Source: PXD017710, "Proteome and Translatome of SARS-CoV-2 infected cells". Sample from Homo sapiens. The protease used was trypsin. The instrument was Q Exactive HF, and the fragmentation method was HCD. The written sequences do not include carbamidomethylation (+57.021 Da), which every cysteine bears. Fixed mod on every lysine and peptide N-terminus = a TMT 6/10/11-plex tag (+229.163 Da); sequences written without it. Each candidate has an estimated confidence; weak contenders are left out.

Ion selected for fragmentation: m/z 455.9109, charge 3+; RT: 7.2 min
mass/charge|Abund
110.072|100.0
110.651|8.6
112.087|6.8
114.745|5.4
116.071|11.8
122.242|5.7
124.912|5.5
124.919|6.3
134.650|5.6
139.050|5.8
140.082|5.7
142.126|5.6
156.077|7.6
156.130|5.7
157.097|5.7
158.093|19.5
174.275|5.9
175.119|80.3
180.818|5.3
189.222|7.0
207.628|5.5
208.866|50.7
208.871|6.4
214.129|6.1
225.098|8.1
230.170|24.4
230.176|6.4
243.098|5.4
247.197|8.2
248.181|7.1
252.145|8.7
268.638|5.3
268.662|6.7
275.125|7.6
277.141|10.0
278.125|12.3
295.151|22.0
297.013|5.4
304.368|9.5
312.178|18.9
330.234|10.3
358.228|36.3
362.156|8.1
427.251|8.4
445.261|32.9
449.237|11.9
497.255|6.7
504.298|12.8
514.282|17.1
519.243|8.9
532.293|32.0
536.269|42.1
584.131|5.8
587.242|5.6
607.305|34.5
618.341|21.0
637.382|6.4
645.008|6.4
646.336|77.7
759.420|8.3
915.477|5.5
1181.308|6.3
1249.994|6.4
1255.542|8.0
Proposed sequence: QSSNLASHHR, 0.99
Mods: only the fixed ones; Elemental formula: C53[13C]4H93N20[15N]O18; Calculated monoisotopic mass: 1364.7112 Da; Error: -0.2 ppm; Share of listed intensity explained: 68%; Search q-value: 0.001; Organism: Homo sapiens; Neutral mass: 1364.711 Da; Residues the ladder does not order: none
Fragment annotation:
immonium H: 110.07
immonium R-NH3: 112.09
y_1-NH3: 158.09
y_1: 175.12
int. SH: 225.10
whole tag: 230.17
y_4++: 268.64
int. HH: 275.13
y_2-NH3: 295.15
y_2: 312.18
a_1: 330.23
b_1: 358.23
int. SHH: 362.16
b_2-H2O: 427.25
b_2: 445.26
y_3: 449.24
a_3: 504.30
b_3-H2O: 514.28
y_4-NH3: 519.24
b_3: 532.29
y_4: 536.27
y_5: 607.31
a_4: 618.34
b_4: 646.34
b_5: 759.42